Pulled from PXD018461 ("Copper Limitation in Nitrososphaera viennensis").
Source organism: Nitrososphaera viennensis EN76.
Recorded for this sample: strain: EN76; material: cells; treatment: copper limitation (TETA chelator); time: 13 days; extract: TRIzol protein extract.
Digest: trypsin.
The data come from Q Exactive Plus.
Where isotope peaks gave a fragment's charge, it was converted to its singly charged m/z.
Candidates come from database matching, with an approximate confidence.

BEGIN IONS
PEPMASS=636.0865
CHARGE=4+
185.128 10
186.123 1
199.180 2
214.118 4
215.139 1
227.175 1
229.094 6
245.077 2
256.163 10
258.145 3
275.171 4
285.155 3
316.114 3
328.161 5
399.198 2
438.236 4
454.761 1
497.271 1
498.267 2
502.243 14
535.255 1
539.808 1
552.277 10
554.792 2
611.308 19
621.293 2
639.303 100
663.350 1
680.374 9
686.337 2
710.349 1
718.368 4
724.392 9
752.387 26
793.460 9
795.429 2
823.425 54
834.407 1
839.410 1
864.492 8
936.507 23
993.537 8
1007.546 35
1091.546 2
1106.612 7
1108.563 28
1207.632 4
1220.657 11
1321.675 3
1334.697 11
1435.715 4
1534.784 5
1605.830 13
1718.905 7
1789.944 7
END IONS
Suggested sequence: MRVDHIAIAVNNVDEALKNYQK
Confidence in the match: almost certain, 98%
Formula: C110H181N33O34S
Monoisotopic mass: 2540.3169 Da
Mass error: -0.0 ppm
Explained intensity: 95%
Cleavages seen: 17 of 21
Species: Nitrososphaera viennensis
Measured neutral mass: 2540.317 Da
Order not fixed by the main ion series: M1-D4, Q21-K22
Fragment ions:
int IA: 185.128
int VN-CO: 186.123
int VN: 214.118
int NN: 229.094
int DE: 245.077
y2-NH3: 258.145
y2: 275.171
int AVN: 285.155
int DEA: 316.114
int VNN: 328.161
int AVNN: 399.198
y3: 438.236
y8²⁺: 497.271
b4: 502.243
y4-NH3: 535.255
y4: 552.277
a5: 611.308
b5-H2O: 621.293
b5: 639.303
y5-NH3: 663.350
y5: 680.374
y12²⁺: 718.368
a6: 724.392
b6: 752.387
y6: 793.460
a7: 795.429
b7: 823.425
y7: 864.492
b8: 936.507
y8: 993.537
b9: 1007.546
y9-NH3: 1091.546
b10: 1106.612
y9: 1108.563
y10: 1207.632
b11: 1220.657
y11: 1321.675
b12: 1334.697
y12: 1435.715
y13: 1534.784
y14: 1605.830
y15: 1718.905
y16: 1789.944